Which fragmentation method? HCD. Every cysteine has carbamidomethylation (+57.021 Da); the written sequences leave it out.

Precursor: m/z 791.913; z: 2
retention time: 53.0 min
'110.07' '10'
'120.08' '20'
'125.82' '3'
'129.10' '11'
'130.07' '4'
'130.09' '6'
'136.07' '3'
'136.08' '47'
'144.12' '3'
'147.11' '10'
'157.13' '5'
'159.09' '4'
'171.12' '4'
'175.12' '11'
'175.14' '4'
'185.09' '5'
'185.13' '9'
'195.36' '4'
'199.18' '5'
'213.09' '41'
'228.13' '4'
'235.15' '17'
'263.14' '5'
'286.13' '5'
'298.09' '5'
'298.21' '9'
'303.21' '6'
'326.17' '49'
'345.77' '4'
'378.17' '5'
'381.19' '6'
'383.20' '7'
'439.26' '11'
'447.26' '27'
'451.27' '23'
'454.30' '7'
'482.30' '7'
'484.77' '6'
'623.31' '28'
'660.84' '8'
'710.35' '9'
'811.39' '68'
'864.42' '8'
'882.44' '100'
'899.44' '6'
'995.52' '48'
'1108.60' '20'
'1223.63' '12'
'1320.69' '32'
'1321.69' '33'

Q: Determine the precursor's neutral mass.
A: Subtract 1.00728 from the m/z and multiply the result by 2: 1581.811 Da.

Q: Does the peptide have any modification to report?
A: None to report.

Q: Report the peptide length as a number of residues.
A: The peptide is 14 residues long.

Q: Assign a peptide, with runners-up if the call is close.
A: {"VYPDLLATSGDYLR": "99%"}

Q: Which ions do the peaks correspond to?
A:
- 136.08: imm Y
- 157.13: internal-LA-CO
- 175.12: y1
- 185.09: internal-PD-CO
- 185.13: internal-LA
- 213.09: internal-PD
- 235.15: a2
- 263.14: b2
- 298.21: internal-LLA
- 326.17: internal-PDL
- 439.26: internal-PDLL
- 451.27: y3
- 623.31: y5
- 660.84: y12++
- 710.35: y6
- 811.39: y7
- 864.42: y8-H2O
- 882.44: y8
- 995.52: y9
- 1108.60: y10
- 1223.63: y11
- 1320.69: y12
- 1321.69: y12 iso1

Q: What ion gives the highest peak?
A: The signal at m/z 882.44 is annotated y8: the last 8 residues (ATSGDYLR), charge 1+.

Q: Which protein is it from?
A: DDB1- and CUL4-associated factor 7 (DCAF7, P61962), residues 83 to 96.